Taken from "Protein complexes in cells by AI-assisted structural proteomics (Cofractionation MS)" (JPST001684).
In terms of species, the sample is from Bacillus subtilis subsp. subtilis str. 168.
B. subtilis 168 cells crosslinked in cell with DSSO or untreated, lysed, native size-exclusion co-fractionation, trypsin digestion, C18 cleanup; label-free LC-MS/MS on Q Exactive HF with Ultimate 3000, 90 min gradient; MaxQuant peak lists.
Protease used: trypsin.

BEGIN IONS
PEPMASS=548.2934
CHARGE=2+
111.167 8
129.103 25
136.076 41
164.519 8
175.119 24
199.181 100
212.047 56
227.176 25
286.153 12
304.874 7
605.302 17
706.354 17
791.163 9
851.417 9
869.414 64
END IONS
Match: LIYTGAGTSGR - 90%
Molecular formula: C47H78N14O16
Error: +0.2 ppm
Intensity explained: 68%
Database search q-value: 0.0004
Species: Bacillus subtilis
Observed mass: 1094.572 Da
Order taken from the database: G5-G10
Peak labels:
- y1, 175.119
- y7, 605.302
- y8, 706.354
- y9, 869.414
- b2, 227.176
- a2, 199.181
- immonium Y, 136.076